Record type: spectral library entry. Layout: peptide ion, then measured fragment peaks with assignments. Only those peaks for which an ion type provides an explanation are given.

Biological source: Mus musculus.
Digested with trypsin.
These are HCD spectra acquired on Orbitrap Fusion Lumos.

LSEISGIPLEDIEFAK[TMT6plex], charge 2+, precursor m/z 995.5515
183.113 <0.07> <b2-H2O+>
183.149 <0.08> <internal IP-CO>
201.123 <0.07> <b2+>
211.144 <0.06> <internal IP>
217.082 <0.05> <internal SE>
230.170 <0.16> <cleaved tag>
240.134 <0.05> <internal ISG-H2O>
258.145 <0.10> <internal ISG>
312.155 <0.18> <b3-H2O+>
330.166 <0.11> <b3+>
340.187 <0.06> <internal PLE>
376.276 <0.27> <y1+>
447.313 <0.19> <y2+>
455.214 <0.19> <internal PLED>
559.309 <0.06> <a6+>
569.293 <0.07> <b6-H2O+>
587.304 <0.06> <b6+>
594.382 <0.28> <y3+>
697.341 <0.06> <internal PLEDIE>
723.424 <0.23> <y4+>
836.508 <0.22> <y5+>
951.534 <0.14> <y6+>
1080.577 <0.14> <y7+>
1193.661 <0.06> <y8+>
1272.704 <0.06> <y9-H2O+>
1290.714 <1.00> <y9+>
1460.820 <0.05> <y11+>
1547.851 <0.05> <y12+>
Estimated probability: 0.99

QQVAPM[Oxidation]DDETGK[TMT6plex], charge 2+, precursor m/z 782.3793
230.170 <0.06> <cleaved tag>
239.114 <0.19> <b2-H2O+>
240.098 <0.26> <b2-NH3+>
245.095 <0.06> <internal PM[Oxidation]>
257.124 <0.17> <b2+>
338.182 <0.15> <b3-H2O+>
339.166 <0.23> <b3-NH3+>
356.193 <0.09> <b3+>
360.123 <0.03> <internal PM[Oxidation]D>
376.276 <0.06> <y1+>
409.220 <0.14> <b4-H2O+>
433.297 <0.20> <y2+>
475.150 <0.06> <internal PM[Oxidation]DD>
534.345 <0.25> <y3+>
537.270 <0.14> <y8-CH4SO++>
560.264 <0.03> <y8-H2O++>
569.269 <0.17> <y8++>
645.377 <0.05> <y4-H2O+>
663.388 <0.24> <y4+>
778.415 <0.22> <y5+>
893.441 <0.30> <y6+>
976.478 <0.15> <y7-CH4SO+>
1040.477 <0.05> <y7+>
1073.531 <1.00> <y8-CH4SO+>
1119.519 <0.03> <y8-H2O+>
1137.529 <0.24> <y8+>
1144.568 <0.26> <y9-CH4SO+>
1208.566 <0.06> <y9+>
1243.636 <0.13> <y10-CH4SO+>
1307.632 <0.03> <y10+>
Estimated probability: 0.99

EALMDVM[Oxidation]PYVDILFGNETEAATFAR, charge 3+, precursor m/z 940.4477
120.080 <0.33> <immonium F>
173.092 <0.09> <a2+>
175.119 <0.20> <y1+>
201.087 <0.16> <b2+>
233.128 <0.20> <internal PY-CO>
261.123 <0.19> <internal PY>
296.160 <0.09> <b3-H2O+>
314.171 <0.12> <b3+>
360.159 <0.13> <internal LMD>
360.192 <0.11> <internal PYV>
362.138 <0.11> <internal DVM[Oxidation]>
393.224 <0.10> <y3+>
475.219 <0.58> <internal PYVD>
493.178 <0.11> <internal MDVM[Oxidation]>
494.272 <0.17> <y4+>
542.228 <0.18> <b5-H2O+>
565.309 <0.20> <y5+>
636.346 <0.44> <y6+>
659.306 <0.13> <b6+>
765.389 <0.31> <y7+>
806.342 <0.22> <b7+>
866.436 <0.66> <y8+>
977.468 <0.13> <y9-H2O+>
995.479 <0.22> <y9+>
1109.522 <0.26> <y10+>
1148.536 <0.09> <y11-H2O+>
1149.518 <0.20> <y11-NH3+>
1166.543 <1.00> <y11+>
1280.554 <0.10> <b11+>
1296.587 <0.17> <y12-NH3+>
1313.612 <0.80> <y12+>
1426.696 <0.29> <y13+>
1654.808 <0.11> <y15+>
Estimated probability: 0.99

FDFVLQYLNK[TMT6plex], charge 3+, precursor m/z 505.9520
120.081 <0.53> <immonium F>
136.076 <0.57> <immonium Y>
185.165 <0.03> <internal VL-CO>
213.160 <0.03> <internal VL>
219.149 <0.12> <internal FV-CO>
230.170 <0.41> <cleaved tag>
235.108 <0.14> <a2+>
242.150 <0.10> <internal LQ>
247.144 <0.08> <internal FV>
263.103 <0.32> <b2+>
362.172 <0.11> <internal DFV>
376.276 <0.32> <y1+>
410.171 <0.32> <b3+>
473.293 <0.17> <y2-NH3+>
475.256 <0.05> <internal DFVL>
481.245 <0.09> <a4+>
490.319 <1.00> <y2+>
509.240 <0.12> <b4+>
586.377 <0.03> <y3-NH3+>
603.403 <0.31> <y3+>
622.324 <0.04> <b5+>
766.466 <0.17> <y4+>
877.497 <0.03> <y5-NH3+>
Estimated probability: 0.99